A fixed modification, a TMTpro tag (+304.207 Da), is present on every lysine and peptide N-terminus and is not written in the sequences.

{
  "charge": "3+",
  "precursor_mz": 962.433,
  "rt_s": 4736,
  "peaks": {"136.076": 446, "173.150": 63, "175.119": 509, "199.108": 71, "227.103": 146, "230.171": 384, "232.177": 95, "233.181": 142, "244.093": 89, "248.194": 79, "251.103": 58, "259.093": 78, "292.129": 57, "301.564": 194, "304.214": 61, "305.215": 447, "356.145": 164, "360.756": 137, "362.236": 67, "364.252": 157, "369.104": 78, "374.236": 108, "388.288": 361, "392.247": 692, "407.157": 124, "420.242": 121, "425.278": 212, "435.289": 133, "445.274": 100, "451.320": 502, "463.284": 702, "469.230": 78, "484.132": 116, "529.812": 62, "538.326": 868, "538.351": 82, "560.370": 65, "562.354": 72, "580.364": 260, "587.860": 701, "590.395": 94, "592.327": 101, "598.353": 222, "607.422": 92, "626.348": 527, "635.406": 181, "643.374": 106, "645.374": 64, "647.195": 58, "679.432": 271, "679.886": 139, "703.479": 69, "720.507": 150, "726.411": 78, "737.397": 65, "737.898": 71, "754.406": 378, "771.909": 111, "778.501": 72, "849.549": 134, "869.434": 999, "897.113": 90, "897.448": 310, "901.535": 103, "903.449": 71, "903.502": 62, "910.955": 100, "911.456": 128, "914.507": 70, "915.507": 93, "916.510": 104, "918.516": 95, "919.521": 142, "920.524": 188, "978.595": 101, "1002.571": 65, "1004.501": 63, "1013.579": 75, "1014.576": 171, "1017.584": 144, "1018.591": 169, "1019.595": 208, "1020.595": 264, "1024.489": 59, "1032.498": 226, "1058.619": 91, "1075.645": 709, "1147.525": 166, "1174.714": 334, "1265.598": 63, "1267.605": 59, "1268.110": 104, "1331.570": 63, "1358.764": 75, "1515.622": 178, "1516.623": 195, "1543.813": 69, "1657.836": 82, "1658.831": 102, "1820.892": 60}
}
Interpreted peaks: y1 +R (175.119), y2 +K (607.422), y2²⁺ (304.214), y3 +L (720.507), y3²⁺ (360.756), y4 +E (849.549), y4²⁺ (425.278), y5 +E (978.595), y6 +P (1075.645), y6²⁺ (538.326), y7 +V (1174.714), y7²⁺ (587.860), y8²⁺ +D (645.374), b1 +S (392.247), b2 +A (463.284), b3 +Y (626.348), b4 +Q (754.406), b5 +D (869.434), b6 +Y (1032.498), b7 +D (1147.525), y2-NH3 (590.395), y3-NH3 (703.479), y6-NH3 (1058.619), y6-NH3²⁺ (529.812), y9-H3PO4 (1358.764), y9-H3PO4²⁺ (679.886), y10-H3PO4²⁺ (737.397), b2-H2O (445.274), b9-H3PO4 (1331.570), a1 (364.252), a2 (435.289), a3 (598.353), a4 (726.411), a6 (1004.501), int(PE-CO) (199.108), int(PE) (227.103), int(QD) (244.093), int(EE) (259.093), int(YQ) (292.129), int(PEE) (356.145), int(YQD) (407.157), int(PEEL) (469.230), int(PEELK) (901.535), Y immonium (136.076), whole tag (305.215), y10-H3PO4²⁺ M+1 (737.898)
Top hit: SAYQDYDS[+79.9663]DS[+79.9663]DVPEELKR
Chance of being right: 0.99
Other candidates: none
PTMs: phosphorylation on S8 and phosphorylation on S10
Monoisotopic mass: 2884.2702 Da
Backbone bonds with an ion: 15 of 17
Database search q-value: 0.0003
Taxon: Mus musculus
Order not shown by the fragments: S8-S10

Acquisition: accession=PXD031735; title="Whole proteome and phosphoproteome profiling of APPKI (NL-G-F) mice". The biological material was derived from Mus musculus. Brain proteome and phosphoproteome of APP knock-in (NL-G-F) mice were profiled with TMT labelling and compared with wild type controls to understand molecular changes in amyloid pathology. Recorded for this sample: material: brain. The protease here was trypsin. Acquisition details: instrument Q Exactive HF, fragmentation HCD.